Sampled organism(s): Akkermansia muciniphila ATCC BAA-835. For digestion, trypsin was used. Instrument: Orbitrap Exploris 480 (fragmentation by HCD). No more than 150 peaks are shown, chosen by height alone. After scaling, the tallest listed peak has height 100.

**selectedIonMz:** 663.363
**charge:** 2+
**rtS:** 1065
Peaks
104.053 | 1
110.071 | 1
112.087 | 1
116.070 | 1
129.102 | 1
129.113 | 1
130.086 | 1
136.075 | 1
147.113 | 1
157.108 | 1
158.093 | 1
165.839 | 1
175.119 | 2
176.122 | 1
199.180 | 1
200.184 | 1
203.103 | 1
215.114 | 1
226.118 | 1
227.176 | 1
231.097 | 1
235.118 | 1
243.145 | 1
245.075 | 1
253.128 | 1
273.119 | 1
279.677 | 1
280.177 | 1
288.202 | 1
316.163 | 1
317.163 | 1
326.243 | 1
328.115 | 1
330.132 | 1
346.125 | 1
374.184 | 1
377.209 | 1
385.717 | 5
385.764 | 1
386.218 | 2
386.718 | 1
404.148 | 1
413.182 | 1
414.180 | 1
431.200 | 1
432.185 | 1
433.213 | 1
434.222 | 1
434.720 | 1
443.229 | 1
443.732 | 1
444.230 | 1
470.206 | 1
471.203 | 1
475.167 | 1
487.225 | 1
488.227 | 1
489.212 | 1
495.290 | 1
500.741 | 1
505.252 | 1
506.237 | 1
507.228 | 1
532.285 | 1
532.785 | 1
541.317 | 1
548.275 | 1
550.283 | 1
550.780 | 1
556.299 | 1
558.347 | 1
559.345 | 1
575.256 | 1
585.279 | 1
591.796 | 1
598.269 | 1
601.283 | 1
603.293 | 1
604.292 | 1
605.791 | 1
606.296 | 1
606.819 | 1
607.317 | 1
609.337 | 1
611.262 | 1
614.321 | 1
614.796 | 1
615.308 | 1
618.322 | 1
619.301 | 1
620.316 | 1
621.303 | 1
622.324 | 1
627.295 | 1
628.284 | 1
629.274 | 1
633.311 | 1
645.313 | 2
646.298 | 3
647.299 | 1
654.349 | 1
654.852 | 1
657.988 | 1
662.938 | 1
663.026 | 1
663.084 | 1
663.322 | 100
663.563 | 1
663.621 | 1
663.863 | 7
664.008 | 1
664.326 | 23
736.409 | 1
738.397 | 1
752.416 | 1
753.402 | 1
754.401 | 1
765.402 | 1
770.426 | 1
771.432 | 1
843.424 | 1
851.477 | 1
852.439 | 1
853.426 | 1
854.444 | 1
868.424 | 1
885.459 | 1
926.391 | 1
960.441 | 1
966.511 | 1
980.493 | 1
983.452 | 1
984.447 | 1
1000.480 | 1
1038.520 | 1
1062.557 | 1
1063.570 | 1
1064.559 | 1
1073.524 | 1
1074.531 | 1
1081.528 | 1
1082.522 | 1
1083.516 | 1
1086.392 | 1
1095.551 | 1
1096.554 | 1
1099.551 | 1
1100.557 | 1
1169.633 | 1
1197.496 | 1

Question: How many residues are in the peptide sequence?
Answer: 11 amino acid residues.

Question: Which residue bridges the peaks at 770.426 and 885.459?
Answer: The difference is 115.033, which corresponds to aspartate (D), residue mass 115.027.

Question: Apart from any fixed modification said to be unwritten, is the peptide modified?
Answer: Nope.

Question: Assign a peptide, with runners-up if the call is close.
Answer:
1. IIVDDPDNRLR (firm, 99%)

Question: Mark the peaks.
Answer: y1 +R 175.119 | y2 +L 288.202 | y4 +NR 558.347 | y6 +PD 770.426 | y6^2 385.717 | y7 +D 885.459 | y7^2 443.229 | y8 +D 1000.480 | y8^2 500.741 | y9 +V 1099.551 | y9^2 550.283 | y10^2 +I 606.819 | b2 +II 227.176 | b3 +V 326.243 | b5 +DD 556.299 | b9 1038.520 | y1-18 157.108 | y1-17 158.093 | y4-17 541.317 | y6-18 752.416 | y6-17 753.402 | y6-17^2 377.209 | y7-17 868.424 | y7-18^2 434.222 | y8-17 983.452 | y9-18 1081.528 | y9-17 1082.522 | a2 199.180 | prec-18^2 654.349 | prec-17^2 654.852 | int. DDP 328.115 | int. VDD 330.132 | Imm-R-17 112.087 | Imm-R 129.113 | y1 iso1 176.122 | a2 iso1 200.184 | y6^2 iso1 386.218 | y6^2 iso2 386.718 | y7-18^2 iso1 434.720 | y7^2 iso1 443.732 | y7^2 iso2 444.230 | y9^2 iso1 550.780 | y10^2 iso1 607.317 | y6-17 iso1 754.401 | y6 iso1 771.432 | y8-17 iso1 984.447 | y9 iso1 1100.557